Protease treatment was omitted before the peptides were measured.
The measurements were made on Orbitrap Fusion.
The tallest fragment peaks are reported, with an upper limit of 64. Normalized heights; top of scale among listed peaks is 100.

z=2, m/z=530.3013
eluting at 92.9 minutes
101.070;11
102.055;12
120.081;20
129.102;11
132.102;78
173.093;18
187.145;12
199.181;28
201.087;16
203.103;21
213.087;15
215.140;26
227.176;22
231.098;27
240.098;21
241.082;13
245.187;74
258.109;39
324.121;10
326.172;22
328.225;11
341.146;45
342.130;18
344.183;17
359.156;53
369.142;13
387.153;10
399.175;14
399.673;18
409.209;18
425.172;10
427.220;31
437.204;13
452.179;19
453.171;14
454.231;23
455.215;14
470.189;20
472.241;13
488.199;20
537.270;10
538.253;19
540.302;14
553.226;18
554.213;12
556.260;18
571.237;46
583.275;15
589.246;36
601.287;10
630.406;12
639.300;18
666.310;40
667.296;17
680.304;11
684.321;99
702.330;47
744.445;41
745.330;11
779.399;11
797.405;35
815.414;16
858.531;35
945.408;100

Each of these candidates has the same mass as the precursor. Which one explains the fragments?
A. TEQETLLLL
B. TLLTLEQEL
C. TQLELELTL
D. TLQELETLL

Choose A, TEQETLLLL. The b and y ion matches total 8 for A, 3 for B, 2 for C and 5 for D.

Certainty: 99%
Marked peaks:
  101.070 Q immonium
  102.055 E immonium
  132.102 y1
  187.145 int. TL-CO
  203.103 a2
  213.087 b2-H2O
  215.140 int. TL
  227.176 y2-H2O
  231.098 b2
  240.098 int. EQ-H2O
  245.187 y2
  258.109 int. EQ
  326.172 int. ETL-H2O
  328.225 int. TLL
  341.146 b3-H2O
  342.130 b3-NH3
  344.183 int. ETL
  359.156 b3
  369.142 int. EQE-H2O
  387.153 int. EQE
  470.189 b4-H2O
  472.241 int. QETL
  488.199 b4
  571.237 b5-H2O
  589.246 b5
  684.321 b6-H2O
  702.330 b6
  797.405 b7-H2O
  815.414 b7